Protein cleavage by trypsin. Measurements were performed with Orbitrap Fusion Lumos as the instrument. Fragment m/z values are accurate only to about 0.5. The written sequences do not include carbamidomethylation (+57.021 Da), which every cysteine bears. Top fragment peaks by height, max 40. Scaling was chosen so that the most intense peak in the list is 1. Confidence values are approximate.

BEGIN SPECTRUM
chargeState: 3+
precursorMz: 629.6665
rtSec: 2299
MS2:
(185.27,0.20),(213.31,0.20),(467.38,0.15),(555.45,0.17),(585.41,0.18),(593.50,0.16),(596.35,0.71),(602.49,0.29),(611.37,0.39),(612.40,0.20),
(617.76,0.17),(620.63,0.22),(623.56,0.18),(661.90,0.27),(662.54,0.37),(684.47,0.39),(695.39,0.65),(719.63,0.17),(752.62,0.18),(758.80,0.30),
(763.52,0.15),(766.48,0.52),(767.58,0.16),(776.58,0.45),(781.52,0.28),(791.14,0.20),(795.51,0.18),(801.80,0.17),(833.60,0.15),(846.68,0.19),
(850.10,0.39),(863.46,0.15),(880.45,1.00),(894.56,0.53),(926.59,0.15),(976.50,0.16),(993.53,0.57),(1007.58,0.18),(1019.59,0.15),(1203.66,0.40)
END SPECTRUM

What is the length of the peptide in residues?
Residues: 17.

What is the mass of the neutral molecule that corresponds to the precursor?
M = (m/z − 1.00728) × 3 = 1885.978 Da.

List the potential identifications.
  LVVGADEPILNAVEEYR (confidence 99%)

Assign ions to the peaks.
880.45: y7, 596.35: y4, 695.39: y5, 993.53: y8, 894.56: b9, 766.48: y6, 1203.66: y10, 684.47: b7, 602.49: y10++, 781.52: b8, 185.27: a2, 213.31: b2, 1007.58: b10, 555.45: b6, 767.58: y6 isotope, 976.50: y8-NH3, 593.50: y10-H2O++, 467.38: y3, 863.46: y7-NH3

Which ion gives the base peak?
The peak at m/z 880.45 is assigned to y7, which represents the last 7 residues (NAVEEYR), charge 1+.

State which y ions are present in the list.
y3, y4, y5, y6, y7, y8 and y10.